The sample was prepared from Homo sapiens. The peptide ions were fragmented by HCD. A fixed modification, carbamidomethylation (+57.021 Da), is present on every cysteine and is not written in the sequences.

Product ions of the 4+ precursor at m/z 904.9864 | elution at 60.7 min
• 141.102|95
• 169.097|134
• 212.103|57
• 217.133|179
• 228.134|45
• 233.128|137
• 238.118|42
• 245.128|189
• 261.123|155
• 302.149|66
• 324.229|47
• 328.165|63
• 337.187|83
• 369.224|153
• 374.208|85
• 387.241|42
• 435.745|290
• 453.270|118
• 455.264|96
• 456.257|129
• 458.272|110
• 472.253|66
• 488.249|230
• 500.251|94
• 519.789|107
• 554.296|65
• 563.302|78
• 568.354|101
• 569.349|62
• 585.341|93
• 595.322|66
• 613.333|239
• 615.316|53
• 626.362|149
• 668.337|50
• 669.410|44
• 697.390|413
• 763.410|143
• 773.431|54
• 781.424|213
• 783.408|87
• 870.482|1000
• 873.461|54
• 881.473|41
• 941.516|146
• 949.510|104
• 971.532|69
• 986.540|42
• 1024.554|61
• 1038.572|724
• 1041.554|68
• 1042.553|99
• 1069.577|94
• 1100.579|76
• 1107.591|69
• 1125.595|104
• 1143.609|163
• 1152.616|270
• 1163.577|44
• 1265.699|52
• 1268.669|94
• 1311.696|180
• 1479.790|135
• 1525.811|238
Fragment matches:
141.102	internal PA-CO
169.097	internal PA
212.103	internal NP
217.133	a2
228.134	internal LN
233.128	internal PY-CO
245.128	b2
261.123	internal PY
302.149	internal GPF
324.229	internal PLL
337.187	internal PAPA
369.224	y3
374.208	internal LPY
435.745	y8^2+
453.270	internal PLLE
455.264	b4
456.257	y4
488.249	internal PYLN
500.251	internal PTGPF
519.789	y10^2+
568.354	b5
613.333	internal PTGPFL
615.316	internal PFTTPA
626.362	y6
697.390	b6
763.410	y14^2+
773.431	y7
870.482	y8
941.516	b8
1024.554	b9-H2O
1038.572	y10
1042.553	b9
1069.577	y20^2+
1125.595	b10-H2O
1143.609	b10
1152.616	y11
1265.699	y12
1311.696	b12
1479.790	b14
1525.811	y14
Ranked matches:
1. PFPLLEPFTTPAPAPTGPFLPYLNPAPFGLSPPR: 99%
Modifications: none
Elemental formula: C178H258N38O43
Precursor mass error: -0.1 ppm
Explained intensity: 80%
Protein: Zinc finger protein 414 (ZNF414, Q96IQ9)
Residues: 235-268
Species: Homo sapiens
Measured neutral mass: 3615.916 Da